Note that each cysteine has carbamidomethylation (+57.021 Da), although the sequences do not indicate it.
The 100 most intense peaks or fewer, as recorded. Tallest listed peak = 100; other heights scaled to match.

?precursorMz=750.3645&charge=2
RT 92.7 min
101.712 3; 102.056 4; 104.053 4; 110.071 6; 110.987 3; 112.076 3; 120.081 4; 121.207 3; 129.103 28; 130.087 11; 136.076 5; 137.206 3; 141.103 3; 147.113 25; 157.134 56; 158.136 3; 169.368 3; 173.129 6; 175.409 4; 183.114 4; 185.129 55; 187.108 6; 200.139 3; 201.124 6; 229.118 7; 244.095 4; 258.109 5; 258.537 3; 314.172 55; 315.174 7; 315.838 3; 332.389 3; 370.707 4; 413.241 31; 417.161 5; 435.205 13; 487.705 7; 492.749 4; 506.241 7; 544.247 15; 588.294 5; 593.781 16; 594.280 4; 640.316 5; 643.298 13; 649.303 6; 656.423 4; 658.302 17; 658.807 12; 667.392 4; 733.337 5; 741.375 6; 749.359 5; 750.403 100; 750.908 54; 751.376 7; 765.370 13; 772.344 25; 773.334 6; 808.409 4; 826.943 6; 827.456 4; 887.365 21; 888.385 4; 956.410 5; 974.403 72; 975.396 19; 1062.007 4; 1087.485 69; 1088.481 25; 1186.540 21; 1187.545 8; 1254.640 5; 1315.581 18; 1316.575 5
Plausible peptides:
#1 AIEVLSDEHAREM [99%]
Modified residues: none
Intensity explained: 55%
Backbone bonds with an ion: 9 of 12
Species: Homo sapiens
Precursor neutral mass: 1498.714 Da
Order not fixed by the main ion series: A1-I2, R11-M13
Fragment ions: y8 = 974.403, y9 = 1087.485, a2 = 157.134, b3 = 314.172, b2 = 185.129, b4 = 413.241, y9 iso1 = 1088.481, y6 = 772.344, y7 = 887.365, y11++ = 658.302, y10++ = 593.781, y9++ = 544.247, y5 = 643.298, y3 = 435.205, y11++ iso1 = 658.807, int EV = 229.118, y4 = 506.241, b3 iso1 = 315.174, y8++ = 487.705, int LS = 201.124, Imm-H = 110.071, y11-H2O++ = 649.303, int LS-CO = 173.129, int LS-H2O = 183.114, Imm-E = 102.056, Imm-M = 104.053, y10++ iso1 = 594.280, a2 iso1 = 158.136

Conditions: Species sampled: Homo sapiens. Recorded for this sample: material: colorectal tissue, microdissected cells (FFPE); clinical group: adenoma. Frag. method: HCD.